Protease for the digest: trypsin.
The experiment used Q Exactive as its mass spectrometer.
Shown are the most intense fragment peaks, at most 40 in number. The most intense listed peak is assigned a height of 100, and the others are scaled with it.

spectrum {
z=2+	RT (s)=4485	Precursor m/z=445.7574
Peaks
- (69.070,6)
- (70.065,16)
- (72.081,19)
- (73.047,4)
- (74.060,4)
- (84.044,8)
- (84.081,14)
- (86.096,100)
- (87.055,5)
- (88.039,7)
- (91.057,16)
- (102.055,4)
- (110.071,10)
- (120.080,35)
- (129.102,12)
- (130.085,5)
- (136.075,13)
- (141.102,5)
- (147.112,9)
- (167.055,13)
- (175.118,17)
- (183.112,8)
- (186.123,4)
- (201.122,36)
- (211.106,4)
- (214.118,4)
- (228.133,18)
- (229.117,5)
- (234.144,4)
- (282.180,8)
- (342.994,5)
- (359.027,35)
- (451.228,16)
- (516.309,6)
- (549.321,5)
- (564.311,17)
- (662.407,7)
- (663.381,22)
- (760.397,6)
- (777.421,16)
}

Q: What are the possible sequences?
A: INVLFER (prob. 99%)

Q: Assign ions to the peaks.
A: 72.081 [Imm-V]; 84.044 [Imm-E-H2O]; 86.096 [Imm-L/I]; 87.055 [Imm-N]; 102.055 [Imm-E]; 120.080 [Imm-F]; 175.118 [y1]; 186.123 [int NV-CO]; 211.106 [b2-NH3]; 214.118 [int NV]; 228.133 [b2]; 451.228 [y3]; 564.311 [y4]; 663.381 [y5]; 760.397 [y6-NH3]; 777.421 [y6]